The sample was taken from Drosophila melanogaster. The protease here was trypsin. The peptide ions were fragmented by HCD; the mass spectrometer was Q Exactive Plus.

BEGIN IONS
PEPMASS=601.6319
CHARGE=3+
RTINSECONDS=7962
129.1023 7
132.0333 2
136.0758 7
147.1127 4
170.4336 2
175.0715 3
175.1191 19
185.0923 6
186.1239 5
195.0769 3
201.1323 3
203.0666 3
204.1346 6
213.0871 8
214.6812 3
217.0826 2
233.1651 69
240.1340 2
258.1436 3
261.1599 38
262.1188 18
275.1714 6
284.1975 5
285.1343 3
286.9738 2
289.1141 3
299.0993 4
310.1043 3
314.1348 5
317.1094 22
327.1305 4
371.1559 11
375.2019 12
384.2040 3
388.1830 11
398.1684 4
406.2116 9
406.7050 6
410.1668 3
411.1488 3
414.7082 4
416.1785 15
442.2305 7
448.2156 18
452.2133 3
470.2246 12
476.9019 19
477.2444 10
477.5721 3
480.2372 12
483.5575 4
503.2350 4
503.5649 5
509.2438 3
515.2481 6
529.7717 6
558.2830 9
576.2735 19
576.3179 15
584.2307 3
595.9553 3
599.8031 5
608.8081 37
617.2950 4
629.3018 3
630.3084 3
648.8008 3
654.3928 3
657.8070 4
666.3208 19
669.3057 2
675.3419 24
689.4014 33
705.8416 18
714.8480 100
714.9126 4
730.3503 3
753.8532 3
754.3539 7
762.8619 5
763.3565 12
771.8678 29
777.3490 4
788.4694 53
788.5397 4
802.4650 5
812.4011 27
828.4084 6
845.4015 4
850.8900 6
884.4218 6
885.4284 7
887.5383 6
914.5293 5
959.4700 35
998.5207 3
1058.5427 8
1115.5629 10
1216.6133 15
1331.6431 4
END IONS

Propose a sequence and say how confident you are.
LFNPDTGVFHVQGTDR (very high)

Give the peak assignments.
y(1)+ at 175.12; PD-CO internal at 185.09; PD internal at 213.09; DT internal at 217.08; a(2)+ at 233.17; TGV-H2O internal at 240.13; TGV internal at 258.14; b(2)+ at 261.16; FN internal at 262.12; FH internal at 285.13; PDT internal at 314.13; NPD internal at 327.13; PDTG internal at 371.16; b(3)+ at 375.20; VFH internal at 384.20; y(7)++ at 406.71; y(4)+ at 448.22; PDTGV internal at 470.22; y(13)+++ at 476.90; y(8)++ at 480.24; y(9)++ at 529.77; y(10)++ at 558.28; y(5)+ at 576.27; parent-NH3+++ at 595.96; y(11)-H2O++ at 599.80; y(11)++ at 608.81; PDTGVF internal at 617.30; y(12)-NH3++ at 657.81; y(12)++ at 666.32; y(6)+ at 675.34; y(13)-H2O++ at 705.84; y(13)++ at 714.85; y(14)-H2O++ at 762.86; y(14)-NH3++ at 763.36; y(14)++ at 771.87; y(7)+ at 812.40; y(15)++ at 845.40; y(8)+ at 959.47; y(9)+ at 1058.54; y(10)+ at 1115.56; y(11)+ at 1216.61; y(12)+ at 1331.64